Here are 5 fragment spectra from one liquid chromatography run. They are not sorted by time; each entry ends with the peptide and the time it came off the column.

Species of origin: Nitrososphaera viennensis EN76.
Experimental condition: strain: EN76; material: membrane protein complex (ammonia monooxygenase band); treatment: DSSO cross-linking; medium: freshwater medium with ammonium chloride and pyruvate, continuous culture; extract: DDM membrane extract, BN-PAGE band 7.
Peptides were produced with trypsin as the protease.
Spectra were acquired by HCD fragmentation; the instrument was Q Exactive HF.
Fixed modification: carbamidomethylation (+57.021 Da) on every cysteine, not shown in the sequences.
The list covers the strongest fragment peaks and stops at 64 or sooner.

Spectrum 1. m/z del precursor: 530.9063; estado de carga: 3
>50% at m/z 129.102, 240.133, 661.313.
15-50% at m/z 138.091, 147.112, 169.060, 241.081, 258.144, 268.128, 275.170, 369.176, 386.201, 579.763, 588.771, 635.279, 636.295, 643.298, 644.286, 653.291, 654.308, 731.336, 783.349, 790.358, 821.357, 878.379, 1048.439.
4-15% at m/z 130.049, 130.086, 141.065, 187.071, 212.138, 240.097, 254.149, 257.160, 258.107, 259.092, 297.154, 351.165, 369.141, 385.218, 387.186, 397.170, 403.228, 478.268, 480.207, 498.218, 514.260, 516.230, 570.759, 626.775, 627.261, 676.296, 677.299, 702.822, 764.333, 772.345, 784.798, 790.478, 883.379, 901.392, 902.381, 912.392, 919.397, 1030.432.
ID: EGVEKEEEEEQQK
Assignment confidence: very high
Peaks accounted for:
y1-H2O: 129.102
y1-NH3: 130.086
y2^2: 138.091
y1: 147.112
b2-H2O: 169.060
b2: 187.071
EQ-H2O internal: 240.097
EE-H2O internal: 241.081
y2-H2O: 257.160
EQ internal: 258.107
a3: 258.144
EE internal: 259.092
b3-H2O: 268.128
y2: 275.170
EKE-H2O internal: 369.176
y3-H2O: 385.218
y3-NH3: 386.201
EKE internal: 387.186
b4-H2O: 397.170
y3: 403.228
y4-H2O: 514.260
EKEE internal: 516.230
y9-H2O^2: 579.763
y9^2: 588.771
y5-H2O: 643.298
y5-NH3: 644.286
y10^2: 653.291
b6-H2O: 654.308
y5: 661.313
y11^2: 702.822
y12^2: 731.336
y6-H2O: 772.345
b7-H2O: 783.349
y6: 790.358
y7-H2O: 901.392
b8-H2O: 912.392
y7: 919.397
y8-H2O: 1030.432
y8: 1048.439
RT (min): 16.5

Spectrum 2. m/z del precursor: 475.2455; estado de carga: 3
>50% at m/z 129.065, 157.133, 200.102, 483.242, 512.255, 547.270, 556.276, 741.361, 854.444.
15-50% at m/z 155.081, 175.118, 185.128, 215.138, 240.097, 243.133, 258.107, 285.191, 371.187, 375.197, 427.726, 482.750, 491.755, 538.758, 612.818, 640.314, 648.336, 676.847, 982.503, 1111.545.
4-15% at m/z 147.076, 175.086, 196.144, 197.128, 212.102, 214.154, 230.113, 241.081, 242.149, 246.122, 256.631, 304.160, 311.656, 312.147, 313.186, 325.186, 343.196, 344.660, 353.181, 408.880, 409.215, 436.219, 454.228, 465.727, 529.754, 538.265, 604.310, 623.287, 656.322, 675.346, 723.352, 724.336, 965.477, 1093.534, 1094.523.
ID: AGAIEQLTQHAER
Assignment confidence: very high
Peaks accounted for:
b2: 129.065
AI-CO internal: 157.133
y1: 175.118
AI internal: 185.128
LT-H2O internal: 197.128
b3: 200.102
TQ-H2O internal: 212.102
QL-CO internal: 214.154
LT internal: 215.138
TQ internal: 230.113
EQ-H2O internal: 240.097
QL internal: 242.149
IE internal: 243.133
y4^2: 256.631
EQ internal: 258.107
a4: 285.191
y2: 304.160
y5-H2O^2: 311.656
y5-NH3^2: 312.147
b4: 313.186
QLT-H2O internal: 325.186
QLT internal: 343.196
y6^2: 371.187
y3: 375.197
y10^3: 408.880
y10^3 isotope: 409.215
y7^2: 427.726
y8-H2O^2: 482.750
y8-NH3^2: 483.242
y8^2: 491.755
y4: 512.255
y9-H2O^2: 547.270
y9^2: 556.276
y10-NH3^2: 604.310
y10^2: 612.818
y5-NH3: 623.287
y5: 640.314
y11^2: 648.336
y12^2: 676.847
y6-H2O: 723.352
y6-NH3: 724.336
y6: 741.361
y7: 854.444
y8-NH3: 965.477
y8: 982.503
y9-H2O: 1093.534
y9-NH3: 1094.523
y9: 1111.545
RT (min): 39.6

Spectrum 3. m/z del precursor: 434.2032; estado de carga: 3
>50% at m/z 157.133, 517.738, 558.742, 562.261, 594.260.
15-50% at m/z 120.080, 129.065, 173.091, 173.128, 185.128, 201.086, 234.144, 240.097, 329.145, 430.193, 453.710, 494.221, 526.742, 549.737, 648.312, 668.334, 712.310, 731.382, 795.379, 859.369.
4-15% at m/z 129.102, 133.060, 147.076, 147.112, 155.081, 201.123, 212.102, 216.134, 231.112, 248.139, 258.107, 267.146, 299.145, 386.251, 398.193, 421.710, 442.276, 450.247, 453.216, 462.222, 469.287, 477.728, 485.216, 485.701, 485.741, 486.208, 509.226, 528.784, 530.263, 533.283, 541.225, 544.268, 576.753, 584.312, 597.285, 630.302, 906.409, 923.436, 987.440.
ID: LAEQFDM(ox)M(ox)RK
Assignment confidence: very high
Peaks accounted for:
F immonium: 120.080
y1-H2O: 129.102
y1: 147.112
a2: 157.133
b2: 185.128
y4-CH4SO^2: 267.146
y4^2: 299.145
AEQ internal: 329.145
y3-CH4SO: 386.251
y6-CH4SO^2: 398.193
y6^2: 430.193
y3: 450.247
y7-CH4SO^2: 462.222
y7-H2O^2: 485.216
y7^2: 494.221
y8-CH4SO^2: 526.742
y4-CH4SO: 533.283
y8-H2O^2: 549.737
y8^2: 558.742
y9-CH4SO^2: 562.261
y9^2: 594.260
y4: 597.285
y5-CH4SO: 648.312
y5: 712.310
y6-CH4SO: 795.379
y6: 859.369
y7-CH4SO: 923.436
y7: 987.440
RT (min): 24.5

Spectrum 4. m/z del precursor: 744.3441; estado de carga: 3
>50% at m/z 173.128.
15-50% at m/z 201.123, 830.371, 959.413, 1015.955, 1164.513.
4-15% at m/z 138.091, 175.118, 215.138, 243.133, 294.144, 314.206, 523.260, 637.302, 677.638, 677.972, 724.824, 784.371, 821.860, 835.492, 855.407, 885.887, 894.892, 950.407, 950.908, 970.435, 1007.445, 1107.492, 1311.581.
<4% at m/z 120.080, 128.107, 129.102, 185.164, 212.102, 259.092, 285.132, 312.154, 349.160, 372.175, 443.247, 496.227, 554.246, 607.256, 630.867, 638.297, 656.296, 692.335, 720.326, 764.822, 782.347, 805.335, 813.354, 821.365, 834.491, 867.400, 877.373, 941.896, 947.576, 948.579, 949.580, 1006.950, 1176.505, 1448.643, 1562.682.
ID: TVIEEPNHFGHDAFNSFNR
Assignment confidence: very high
Peaks accounted for:
F immonium: 120.080
a2: 173.128
y1: 175.118
b2: 201.123
PN internal: 212.102
IE-CO internal: 215.138
IE internal: 243.133
EE internal: 259.092
HF internal: 285.132
b3: 314.206
PNH internal: 349.160
IEE internal: 372.175
b4: 443.247
PNHF internal: 496.227
y4: 523.260
y9^2: 554.246
y5: 637.302
y11^2: 656.296
y17^3: 677.638
y17^3 isotope: 677.972
y12^2: 724.824
y6: 784.371
y14-H2O^2: 821.365
y14-NH3^2: 821.860
y14^2: 830.371
y7: 855.407
y15-H2O^2: 885.887
y15^2: 894.892
y16-H2O^2: 950.407
y16-NH3^2: 950.908
y16^2: 959.413
y8: 970.435
y17-H2O^2: 1006.950
y17-NH3^2: 1007.445
y17^2: 1015.955
y9: 1107.492
y10: 1164.513
y11: 1311.581
y12: 1448.643
y13: 1562.682
RT (min): 55.9

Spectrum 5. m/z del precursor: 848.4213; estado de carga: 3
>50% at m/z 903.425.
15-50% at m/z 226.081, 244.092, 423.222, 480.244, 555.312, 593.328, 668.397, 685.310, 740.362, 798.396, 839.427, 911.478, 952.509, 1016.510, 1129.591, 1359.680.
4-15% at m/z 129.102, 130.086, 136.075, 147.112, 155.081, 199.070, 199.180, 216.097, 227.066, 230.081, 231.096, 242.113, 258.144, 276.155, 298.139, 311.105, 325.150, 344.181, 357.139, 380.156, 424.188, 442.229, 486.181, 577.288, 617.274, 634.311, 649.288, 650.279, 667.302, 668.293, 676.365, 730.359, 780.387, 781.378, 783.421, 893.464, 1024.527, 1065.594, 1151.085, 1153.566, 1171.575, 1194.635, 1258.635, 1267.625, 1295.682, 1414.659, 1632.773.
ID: ENPGSTVLIDSATELIYM(ox)LGFEK
Assignment confidence: very high
Peaks accounted for:
y1-H2O: 129.102
y1-NH3: 130.086
Y immonium: 136.075
y1: 147.112
PG internal: 155.081
a2: 216.097
b2-H2O: 226.081
b2-NH3: 227.066
TE internal: 231.096
PGS internal: 242.113
b2: 244.092
y2-H2O: 258.144
y2: 276.155
YM(ox) internal: 311.105
TEL internal: 344.181
b4-H2O: 380.156
y3: 423.222
IYM(ox) internal: 424.188
PGSTV internal: 442.229
y4: 480.244
PGSTVL internal: 555.312
y5: 593.328
b7-H2O: 667.302
y6-CH4SO: 676.365
b7: 685.310
y6: 740.362
b8-H2O: 780.387
b8: 798.396
y7-CH4SO: 839.427
b9-H2O: 893.464
y7: 903.425
b9: 911.478
y8-CH4SO: 952.509
y8: 1016.510
y9-CH4SO: 1065.594
y9: 1129.591
y10-CH4SO: 1194.635
y10: 1258.635
y11-CH4SO: 1295.682
y11: 1359.680
b14: 1414.659
y14: 1632.773
RT (min): 122.6